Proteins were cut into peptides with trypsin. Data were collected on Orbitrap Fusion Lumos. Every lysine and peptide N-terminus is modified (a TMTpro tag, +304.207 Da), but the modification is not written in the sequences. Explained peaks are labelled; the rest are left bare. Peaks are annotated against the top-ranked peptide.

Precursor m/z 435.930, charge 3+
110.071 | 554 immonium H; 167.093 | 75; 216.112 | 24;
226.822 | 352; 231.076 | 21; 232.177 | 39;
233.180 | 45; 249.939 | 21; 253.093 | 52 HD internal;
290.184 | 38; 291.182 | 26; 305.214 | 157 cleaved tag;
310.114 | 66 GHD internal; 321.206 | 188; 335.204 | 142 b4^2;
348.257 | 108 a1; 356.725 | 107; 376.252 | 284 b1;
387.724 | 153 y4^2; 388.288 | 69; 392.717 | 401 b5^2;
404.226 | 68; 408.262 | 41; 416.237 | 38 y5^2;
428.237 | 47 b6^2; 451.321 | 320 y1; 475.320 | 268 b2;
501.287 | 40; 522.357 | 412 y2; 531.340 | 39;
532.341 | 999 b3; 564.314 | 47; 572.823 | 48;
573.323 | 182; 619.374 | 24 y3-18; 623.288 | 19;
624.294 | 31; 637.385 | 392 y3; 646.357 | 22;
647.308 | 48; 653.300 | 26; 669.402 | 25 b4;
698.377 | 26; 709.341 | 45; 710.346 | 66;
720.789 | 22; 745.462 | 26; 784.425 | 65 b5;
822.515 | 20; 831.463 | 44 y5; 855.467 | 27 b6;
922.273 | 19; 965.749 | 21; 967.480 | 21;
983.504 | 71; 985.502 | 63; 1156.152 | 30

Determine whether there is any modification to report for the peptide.
No modification to report.

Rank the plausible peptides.
AVGHDAK
Posterior probability: 99%
Other candidates: none in contention